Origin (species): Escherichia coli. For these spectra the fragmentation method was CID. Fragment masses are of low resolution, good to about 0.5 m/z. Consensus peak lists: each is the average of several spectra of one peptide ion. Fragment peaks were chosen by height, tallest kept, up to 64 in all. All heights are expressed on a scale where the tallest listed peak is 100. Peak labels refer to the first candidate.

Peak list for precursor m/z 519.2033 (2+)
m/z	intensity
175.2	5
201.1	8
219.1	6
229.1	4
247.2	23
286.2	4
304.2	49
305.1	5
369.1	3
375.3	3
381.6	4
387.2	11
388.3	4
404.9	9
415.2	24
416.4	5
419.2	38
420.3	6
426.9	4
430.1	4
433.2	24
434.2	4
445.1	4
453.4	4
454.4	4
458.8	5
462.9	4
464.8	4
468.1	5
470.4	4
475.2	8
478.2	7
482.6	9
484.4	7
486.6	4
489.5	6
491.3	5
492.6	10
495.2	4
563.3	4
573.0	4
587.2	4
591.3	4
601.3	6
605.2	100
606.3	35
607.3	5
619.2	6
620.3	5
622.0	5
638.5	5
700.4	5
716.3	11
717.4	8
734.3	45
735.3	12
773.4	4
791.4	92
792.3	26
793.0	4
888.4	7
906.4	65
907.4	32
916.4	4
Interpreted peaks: {"175.2": "y1 +R", "304.2": "y2 +E", "419.2": "y3 +D", "605.2": "y4 +W", "791.4": "y6 +GE", "906.4": "y7 +D", "247.2": "b2 +MD", "433.2": "b4 +GE", "619.2": "b5 +W", "773.4": "y6-18", "387.2": "y6-18(2+)", "888.4": "y7-18", "229.1": "b2-18", "415.2": "b4-18", "601.3": "b5-18", "219.1": "a2", "591.3": "a5", "716.3": "b6-18 or y5-18", "734.3": "y5 or b6", "416.4": "b4-18+i", "420.3": "y3+i", "434.2": "b4+i", "606.3": "y4+i", "792.3": "y6+i", "907.4": "y7+i"}
Peptide call: MDGEWDER
Reliability: confident
Modified residues: none | Molecular formula: C42H60N12O17S | Monoisotopic mass: 1036.3920 Da | Share of listed intensity explained: 75% | Cleavages seen: 6 of 7 | Source protein: Adenosylmethionine-8-amino-7-oxononanoate aminotransferase (bioA, P12995) | Protein positions: 182-189 | Organism: Escherichia coli | Stretches of unproven order: G3-E4